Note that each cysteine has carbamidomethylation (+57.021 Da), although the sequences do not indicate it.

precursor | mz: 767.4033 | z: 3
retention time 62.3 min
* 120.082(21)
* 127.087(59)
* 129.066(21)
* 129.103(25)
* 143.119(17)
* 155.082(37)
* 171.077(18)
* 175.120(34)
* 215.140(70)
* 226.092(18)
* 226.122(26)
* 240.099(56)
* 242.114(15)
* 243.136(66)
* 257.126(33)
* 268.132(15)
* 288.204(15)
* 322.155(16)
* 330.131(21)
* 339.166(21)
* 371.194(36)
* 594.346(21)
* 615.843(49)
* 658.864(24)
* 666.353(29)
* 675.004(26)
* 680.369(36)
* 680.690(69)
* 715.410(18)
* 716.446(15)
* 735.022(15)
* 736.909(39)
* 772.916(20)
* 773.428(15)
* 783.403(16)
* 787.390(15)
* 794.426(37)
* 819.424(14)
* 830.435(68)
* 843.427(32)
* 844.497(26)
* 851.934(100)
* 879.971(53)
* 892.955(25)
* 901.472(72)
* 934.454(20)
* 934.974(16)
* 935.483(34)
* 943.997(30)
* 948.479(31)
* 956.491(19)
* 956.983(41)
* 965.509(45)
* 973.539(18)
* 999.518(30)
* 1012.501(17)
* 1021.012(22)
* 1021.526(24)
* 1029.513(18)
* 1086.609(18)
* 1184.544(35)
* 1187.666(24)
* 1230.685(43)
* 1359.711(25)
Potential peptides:
- LEQQVDDLEGSLEQEK(carb)KIR, very weak, 35%
- LEQQVDDLEGSLEQEKK(carb)IR, very weak, 25%
- LEQQVDDLEGSLEQEKK(carb)LR, very weak, 25%
Peaks accounted for under the best match: y14²⁺ (851.934); y15²⁺ (901.472); a2 (215.140); b2 (243.136); y10²⁺ (615.843); y16²⁺ (965.509); y10 (1230.685); y16-NH3²⁺ (956.983); y12²⁺ (736.909); y13²⁺ (794.426); b3 (371.194); y11²⁺ (680.369); y1 (175.120); internal QQ (257.126); y14-NH3²⁺ (843.427); y6 (844.497); y11 (1359.711); y15-NH3²⁺ (892.955); y17-NH3²⁺ (1021.012); internal VDD (330.131); y16-H2O²⁺ (956.491); y7 (973.539); y8 (1086.609); y17²⁺ (1029.513); y2 (288.204); y5 (716.446)

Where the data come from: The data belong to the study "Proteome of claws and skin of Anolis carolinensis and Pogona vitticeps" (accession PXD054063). Species listed for the study: Anolis carolinensis and Pogona vitticeps. Tissue lysed in urea/thiourea/CHAPSO/DTT at 70 °C, homogenized, reduced, alkylated, SP3 bead cleanup, trypsin/LysC digestion, SPE; nano-LC Ultimate 3000 with Orbitrap Exploris 480 and FAIMS. Conditions of this sample: material: back skin. The protein sample was treated with trypsin for digestion. The instrument was Orbitrap Exploris 480, and the fragmentation method was HCD.